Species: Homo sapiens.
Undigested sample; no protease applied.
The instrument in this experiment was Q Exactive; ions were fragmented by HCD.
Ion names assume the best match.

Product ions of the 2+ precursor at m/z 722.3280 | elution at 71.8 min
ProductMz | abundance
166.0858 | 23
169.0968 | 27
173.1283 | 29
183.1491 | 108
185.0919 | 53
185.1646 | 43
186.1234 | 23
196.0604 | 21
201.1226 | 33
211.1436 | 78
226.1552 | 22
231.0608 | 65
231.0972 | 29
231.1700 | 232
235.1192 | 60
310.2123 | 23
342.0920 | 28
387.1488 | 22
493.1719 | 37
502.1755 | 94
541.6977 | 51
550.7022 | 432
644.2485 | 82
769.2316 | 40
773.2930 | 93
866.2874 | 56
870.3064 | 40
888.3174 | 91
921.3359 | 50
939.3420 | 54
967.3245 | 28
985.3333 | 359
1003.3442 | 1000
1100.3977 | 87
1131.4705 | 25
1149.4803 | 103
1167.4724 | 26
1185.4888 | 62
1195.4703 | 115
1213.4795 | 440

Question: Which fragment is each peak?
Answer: 231.1700 (y2 +VL) | 235.1192 (b2 +HP) | 644.2485 (b5 +M[+15.9949]DF) | 773.2930 (b6 +E) | 387.1488 (b6²⁺) | 888.3174 (b7 +D) | 1003.3442 (b8 +D) | 502.1755 (b8²⁺) | 1100.3977 (b9 +P) | 550.7022 (b9²⁺) | 1213.4795 (b10 +L) | 870.3064 (b7-H2O) | 939.3420 (b8-CH4SO) | 985.3333 (b8-H2O) | 493.1719 (b8-H2O²⁺) | 541.6977 (b9-H2O²⁺) | 1149.4803 (b10-CH4SO) | 1195.4703 (b10-H2O) | 1185.4888 (a10) | 183.1491 (int PL-CO) | 211.1436 (int PL) | 231.0608 (int DD) | 310.2123 (int PLV)

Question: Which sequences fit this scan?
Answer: HPM[+15.9949]DFEDDPLVL (0.99)

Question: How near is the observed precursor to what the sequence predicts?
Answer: The m/z should be 722.3267 in theory, so the error is +1.8 ppm.